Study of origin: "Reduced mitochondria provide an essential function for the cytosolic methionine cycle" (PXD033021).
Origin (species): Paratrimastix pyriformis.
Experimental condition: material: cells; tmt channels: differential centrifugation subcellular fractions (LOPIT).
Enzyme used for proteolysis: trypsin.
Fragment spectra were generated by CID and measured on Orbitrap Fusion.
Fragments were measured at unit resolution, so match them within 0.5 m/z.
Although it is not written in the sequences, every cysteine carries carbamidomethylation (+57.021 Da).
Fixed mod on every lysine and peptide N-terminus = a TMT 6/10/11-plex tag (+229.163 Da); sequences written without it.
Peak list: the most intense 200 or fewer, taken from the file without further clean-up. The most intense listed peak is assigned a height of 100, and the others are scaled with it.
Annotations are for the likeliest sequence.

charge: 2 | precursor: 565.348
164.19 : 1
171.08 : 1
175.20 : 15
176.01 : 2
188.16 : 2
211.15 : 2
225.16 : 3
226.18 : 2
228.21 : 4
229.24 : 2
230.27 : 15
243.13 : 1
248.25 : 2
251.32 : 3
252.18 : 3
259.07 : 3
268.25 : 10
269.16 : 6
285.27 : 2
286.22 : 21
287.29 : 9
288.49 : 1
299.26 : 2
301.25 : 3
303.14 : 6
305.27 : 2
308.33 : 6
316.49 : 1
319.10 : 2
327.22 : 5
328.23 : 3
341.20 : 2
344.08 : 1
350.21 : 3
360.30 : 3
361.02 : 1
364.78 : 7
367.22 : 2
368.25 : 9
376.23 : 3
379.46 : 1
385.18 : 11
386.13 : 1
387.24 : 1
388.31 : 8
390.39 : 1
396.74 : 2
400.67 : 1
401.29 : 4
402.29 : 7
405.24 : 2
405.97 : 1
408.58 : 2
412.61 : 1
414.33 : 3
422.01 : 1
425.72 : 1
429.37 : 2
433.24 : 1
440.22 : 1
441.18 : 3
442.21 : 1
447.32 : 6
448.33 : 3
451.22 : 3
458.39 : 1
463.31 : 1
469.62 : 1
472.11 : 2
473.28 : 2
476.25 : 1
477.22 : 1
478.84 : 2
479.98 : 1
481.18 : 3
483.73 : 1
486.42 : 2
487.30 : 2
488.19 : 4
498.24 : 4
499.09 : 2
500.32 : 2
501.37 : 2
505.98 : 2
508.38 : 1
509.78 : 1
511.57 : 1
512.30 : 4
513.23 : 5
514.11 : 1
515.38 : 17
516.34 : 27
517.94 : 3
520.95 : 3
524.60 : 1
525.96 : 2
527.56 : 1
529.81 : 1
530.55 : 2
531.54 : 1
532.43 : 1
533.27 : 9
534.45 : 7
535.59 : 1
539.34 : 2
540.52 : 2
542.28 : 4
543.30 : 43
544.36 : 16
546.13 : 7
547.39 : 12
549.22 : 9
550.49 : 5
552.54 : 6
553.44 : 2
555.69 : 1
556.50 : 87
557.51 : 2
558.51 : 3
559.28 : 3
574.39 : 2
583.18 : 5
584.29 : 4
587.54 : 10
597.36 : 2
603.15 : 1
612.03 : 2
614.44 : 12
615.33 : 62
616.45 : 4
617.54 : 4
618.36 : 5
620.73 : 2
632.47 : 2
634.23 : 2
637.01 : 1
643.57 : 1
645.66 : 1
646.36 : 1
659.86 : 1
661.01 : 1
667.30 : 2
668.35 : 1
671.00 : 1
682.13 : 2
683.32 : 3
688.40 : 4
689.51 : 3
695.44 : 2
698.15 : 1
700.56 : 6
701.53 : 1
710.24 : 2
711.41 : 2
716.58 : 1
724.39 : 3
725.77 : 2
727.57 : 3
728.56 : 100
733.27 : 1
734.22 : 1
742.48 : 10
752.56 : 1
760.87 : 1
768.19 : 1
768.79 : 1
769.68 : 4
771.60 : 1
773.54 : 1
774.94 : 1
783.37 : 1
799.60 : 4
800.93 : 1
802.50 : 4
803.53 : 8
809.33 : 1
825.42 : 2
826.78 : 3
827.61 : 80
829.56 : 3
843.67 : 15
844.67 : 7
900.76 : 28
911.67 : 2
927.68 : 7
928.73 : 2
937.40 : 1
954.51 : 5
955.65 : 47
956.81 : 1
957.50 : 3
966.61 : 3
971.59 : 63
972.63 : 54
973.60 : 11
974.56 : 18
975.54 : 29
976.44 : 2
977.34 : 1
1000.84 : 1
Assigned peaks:
y_1: 175.20
y_2: 303.14
y_3: 402.29
y_4: 515.38
y_5: 614.44
y_6: 742.48
y_7: 843.67
b_1: 287.29
b_2: 388.31
b_3: 516.34
b_4: 615.33
b_5: 728.56
b_6: 827.61
b_7: 955.65
y_2-NH3: 286.22
y_3-NH3: 385.18
a_2: 360.30
parent-H2O^2: 556.50
y_3-NH3 M+1: 386.13
b_4 M+1: 616.45
y_7 M+1: 844.67
b_7 M+1: 956.81
Peptide: GTQVLVQR [firm]
PTMs: only the fixed ones | Cleavages seen: 7 of 7 | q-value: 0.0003 | Protein: RAD50-interacting protein 1 (PAPYR_4774, A0ABQ8UML3) | Organism: Paratrimastix pyriformis | Neutral mass: 1128.681 Da